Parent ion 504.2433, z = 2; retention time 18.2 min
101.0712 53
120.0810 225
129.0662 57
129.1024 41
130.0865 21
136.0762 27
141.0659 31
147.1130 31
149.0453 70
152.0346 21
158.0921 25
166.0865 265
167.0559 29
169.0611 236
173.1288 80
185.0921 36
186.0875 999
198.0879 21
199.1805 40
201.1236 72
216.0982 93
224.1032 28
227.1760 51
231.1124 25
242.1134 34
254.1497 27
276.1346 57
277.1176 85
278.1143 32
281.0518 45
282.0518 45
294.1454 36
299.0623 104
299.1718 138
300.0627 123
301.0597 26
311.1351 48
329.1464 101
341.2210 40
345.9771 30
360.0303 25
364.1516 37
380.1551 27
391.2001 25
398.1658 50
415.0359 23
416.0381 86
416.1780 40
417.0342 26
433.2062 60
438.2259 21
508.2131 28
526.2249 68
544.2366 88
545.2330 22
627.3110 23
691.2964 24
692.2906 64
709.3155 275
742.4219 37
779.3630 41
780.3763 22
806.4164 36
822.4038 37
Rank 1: GQLPSGSSQF (confident, 98%)
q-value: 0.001 | Organism: Homo sapiens | Termini: one end was not made by the enzyme
Fragment assignments: {"101.07": "imm Q", "120.08": "imm F", "158.09": "a2", "166.09": "y1", "169.06": "b2-NH3", "185.09": "internal PS", "186.09": "b2", "198.09": "internal SQ-H2O", "216.10": "internal SQ", "224.10": "internal PSG-H2O", "242.11": "internal PSG", "276.13": "y2-H2O", "277.12": "y2-NH3", "294.15": "y2", "299.17": "b3", "329.15": "internal PSGS", "364.15": "y3-NH3", "416.18": "internal PSGSS", "544.24": "internal PSGSSQ", "627.31": "b7", "692.29": "y7-NH3", "709.32": "y7", "822.40": "y8"}

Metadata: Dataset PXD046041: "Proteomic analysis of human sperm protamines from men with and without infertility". The sample derives from Homo sapiens. Sample conditions: material: sperm; extract: acid-extracted protamines, gel bands of protamine 1 and 2. For digestion, trypsin was used. Measurements were performed with Orbitrap Fusion Lumos as the instrument.